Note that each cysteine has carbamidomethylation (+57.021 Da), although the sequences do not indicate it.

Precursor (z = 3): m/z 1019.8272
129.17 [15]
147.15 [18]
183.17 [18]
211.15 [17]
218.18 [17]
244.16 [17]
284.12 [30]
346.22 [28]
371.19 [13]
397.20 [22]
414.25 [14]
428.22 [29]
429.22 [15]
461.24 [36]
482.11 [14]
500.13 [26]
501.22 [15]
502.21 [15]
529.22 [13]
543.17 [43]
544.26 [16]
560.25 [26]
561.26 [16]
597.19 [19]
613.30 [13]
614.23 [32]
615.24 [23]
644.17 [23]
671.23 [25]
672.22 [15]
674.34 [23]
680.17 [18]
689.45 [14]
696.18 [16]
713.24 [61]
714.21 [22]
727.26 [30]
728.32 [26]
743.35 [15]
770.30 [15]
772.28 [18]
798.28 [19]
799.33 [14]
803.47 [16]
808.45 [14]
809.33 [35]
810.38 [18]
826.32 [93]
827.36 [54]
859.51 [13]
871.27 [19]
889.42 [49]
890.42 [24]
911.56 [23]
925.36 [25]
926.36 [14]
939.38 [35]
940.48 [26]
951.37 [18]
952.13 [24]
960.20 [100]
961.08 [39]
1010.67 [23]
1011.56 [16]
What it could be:
- LPADSENVLVTPSQDDQVEMSQNVDKAK | confident, 99%
Molecular formula: C127H209N35O50S | Calculated mass: 3056.4608 Da | Matched intensity: 46% | Stretches of unproven order: L1-P2, A3-D4, S5-E6, V10-T11, S13-M20, S21-Q22
Matched peaks:
129.17 [15] [?]
147.15 [18] [y1]
183.17 [18] [a2]
211.15 [17] [b2]
218.18 [17] [y2]
244.16 [17] [?]
284.12 [30] [?]
346.22 [28] [y3]
371.19 [13] [?]
397.20 [22] [b4]
414.25 [14] [?]
428.22 [29] [?]
429.22 [15] [?]
461.24 [36] [y4]
482.11 [14] [?]
500.13 [26] [?]
501.22 [15] [?]
502.21 [15] [?]
529.22 [13] [?]
543.17 [43] [?]
544.26 [16] [?]
560.25 [26] [y5]
561.26 [16] [?]
597.19 [19] [?]
613.30 [13] [b6]
614.23 [32] [?]
615.24 [23] [?]
644.17 [23] [?]
671.23 [25] [?]
672.22 [15] [?]
674.34 [23] [y6]
680.17 [18] [?]
689.45 [14] [?]
696.18 [16] [?]
713.24 [61] [?]
714.21 [22] [?]
727.26 [30] [b7]
728.32 [26] [?]
743.35 [15] [?]
770.30 [15] [?]
772.28 [18] [?]
798.28 [19] [?]
799.33 [14] [?]
803.47 [16] [?]
808.45 [14] [?]
809.33 [35] [b8-NH3]
810.38 [18] [b8-NH3 isotope]
826.32 [93] [b8]
827.36 [54] [b8 isotope]
859.51 [13] [?]
871.27 [19] [?]
889.42 [49] [y8]
890.42 [24] [y8 isotope]
911.56 [23] [y16²⁺]
925.36 [25] [?]
926.36 [14] [?]
939.38 [35] [b9]
940.48 [26] [b9 isotope]
951.37 [18] [?]
952.13 [24] [?]
960.20 [100] [y17²⁺]
961.08 [39] [?]
1010.67 [23] [y18²⁺ or b19-H2O²⁺]
1011.56 [16] [?]

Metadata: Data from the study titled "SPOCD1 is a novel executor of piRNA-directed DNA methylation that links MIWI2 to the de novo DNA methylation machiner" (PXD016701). The sample is from Mus musculus. The study asks how the piRNA-guided protein MIWI2 directs de novo DNA methylation of young transposable elements in male foetal germ cells. Anti-HA affinity purifications from foetal testes of mice carrying HA-tagged SPOCD1 were compared with the same purification from wild-type testes to find SPOCD1-associated proteins, with lysates treated with benzonase. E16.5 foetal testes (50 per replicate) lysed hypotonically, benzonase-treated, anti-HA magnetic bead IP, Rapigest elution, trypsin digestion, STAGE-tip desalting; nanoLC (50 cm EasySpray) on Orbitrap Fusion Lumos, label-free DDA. Conditions of this sample: material: foetal testis; time: embryonic day 16.5; genotype: Spocd1 HA-tagged (Spocd1HA/+); treatment: benzonase; extract: anti-HA immunoprecipitation. The peptides result from digestion with trypsin. Spectra were acquired by HCD fragmentation; the instrument was Orbitrap Fusion Lumos. Fragments were measured at unit resolution, so match them within 0.5 m/z.